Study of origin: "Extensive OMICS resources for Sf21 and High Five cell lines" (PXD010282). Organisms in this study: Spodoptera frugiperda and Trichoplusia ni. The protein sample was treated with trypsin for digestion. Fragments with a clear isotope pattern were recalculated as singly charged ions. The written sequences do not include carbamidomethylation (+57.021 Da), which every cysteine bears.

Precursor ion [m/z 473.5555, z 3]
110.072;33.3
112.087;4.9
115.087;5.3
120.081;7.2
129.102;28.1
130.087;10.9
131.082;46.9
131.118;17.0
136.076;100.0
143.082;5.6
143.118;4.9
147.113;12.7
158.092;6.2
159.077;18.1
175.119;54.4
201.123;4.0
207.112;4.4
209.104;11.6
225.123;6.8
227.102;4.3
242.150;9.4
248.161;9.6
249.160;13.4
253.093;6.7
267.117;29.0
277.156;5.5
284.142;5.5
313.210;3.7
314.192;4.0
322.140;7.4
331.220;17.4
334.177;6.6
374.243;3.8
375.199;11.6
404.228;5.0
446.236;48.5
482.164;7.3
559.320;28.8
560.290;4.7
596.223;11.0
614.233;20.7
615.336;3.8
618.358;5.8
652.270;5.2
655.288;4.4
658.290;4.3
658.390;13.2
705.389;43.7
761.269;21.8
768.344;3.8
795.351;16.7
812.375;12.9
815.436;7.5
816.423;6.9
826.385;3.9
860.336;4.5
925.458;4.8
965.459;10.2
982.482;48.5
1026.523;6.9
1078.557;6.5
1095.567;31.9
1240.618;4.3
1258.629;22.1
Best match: AHCSSAM[Oxidation]VLAAER
Probability correct: 99%
Mods: oxidation on M7
Chemical formula: C56H95N19O20S2
Calculated monoisotopic mass: 1417.6442 Da
Precursor error: +0.3 ppm
Explained intensity: 29%
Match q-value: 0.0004
Precursor neutral mass: 1417.645 Da
Order taken from the database: A1-H2, C3-A6, A11-E12
Labelled peaks:
mz,ion
175.119,y1
446.236,y4
110.072,imm H
559.320,y5
761.269,b7
614.233,b6
658.390,y6
209.104,b2
375.199,y3
596.223,b6-H2O
158.092,y1-NH3
112.087,imm R-NH3
860.336,b8